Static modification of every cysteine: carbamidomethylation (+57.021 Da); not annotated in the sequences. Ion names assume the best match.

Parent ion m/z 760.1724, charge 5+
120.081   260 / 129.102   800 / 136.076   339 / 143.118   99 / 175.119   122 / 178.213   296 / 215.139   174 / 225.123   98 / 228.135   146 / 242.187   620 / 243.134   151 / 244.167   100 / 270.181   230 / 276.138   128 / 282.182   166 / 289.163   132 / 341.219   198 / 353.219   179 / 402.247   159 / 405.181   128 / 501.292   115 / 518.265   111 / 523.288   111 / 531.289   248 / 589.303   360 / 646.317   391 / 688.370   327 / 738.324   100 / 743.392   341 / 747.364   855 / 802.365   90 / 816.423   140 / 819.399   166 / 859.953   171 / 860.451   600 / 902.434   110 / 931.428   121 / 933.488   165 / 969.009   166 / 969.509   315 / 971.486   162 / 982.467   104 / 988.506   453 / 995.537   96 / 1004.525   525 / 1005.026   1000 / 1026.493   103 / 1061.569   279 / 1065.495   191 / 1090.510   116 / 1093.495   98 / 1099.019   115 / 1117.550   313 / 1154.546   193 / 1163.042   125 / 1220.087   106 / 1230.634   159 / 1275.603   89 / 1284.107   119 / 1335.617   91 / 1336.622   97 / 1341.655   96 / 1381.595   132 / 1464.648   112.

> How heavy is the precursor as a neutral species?
3795.826 Da. Working: subtract the proton mass 1.00728 from the m/z, then multiply by 5.

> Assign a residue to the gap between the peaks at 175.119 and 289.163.
With a residue mass of 114.043, asparagine (N) matches the gap of 114.044.

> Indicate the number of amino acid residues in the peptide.
It contains 34 residues.

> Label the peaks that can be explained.
y1 = 175.119 | y2 = 289.163 | y3 = 402.247 | y4 = 531.289 | y5 = 646.317 | y6 = 747.364 | y7 = 860.451 | y8 = 988.506 | y9 = 1117.550 | y10 = 1230.634 | b2 = 276.138 | b3 = 405.181 | b4 = 518.265 | b5 = 589.303 | b6 = 688.370 | b7 = 816.423 | b21^2+ = 1099.019 | b22^2+ = 1163.042 | b24^2+ = 1284.107 | y8-NH3 = 971.486 | y11-H2O = 1341.655 | b21-NH3^2+ = 1090.510 | b24-NH3^2+ = 1275.603 | int. LT = 215.139 | int. EL-H2O = 225.123 | int. VQ = 228.135 | int. EL = 243.134 | imm(Y) = 136.076

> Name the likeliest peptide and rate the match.
- M[Oxidation]KELAVQSGNGTYSDADRGSIQIEIEQLTDEINR: 99%

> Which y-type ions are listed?
y1, y2, y3, y4, y5, y6, y7, y8, y9 and y10.

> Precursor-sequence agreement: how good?
Calc. m/z 760.1717, error +0.9 ppm.

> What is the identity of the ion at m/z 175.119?
That peak, m/z 175.119, is y1: the last residue (R), charge 1+.

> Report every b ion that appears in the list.
b2, b3, b4, b5, b6, b7, b21, b22 and b24.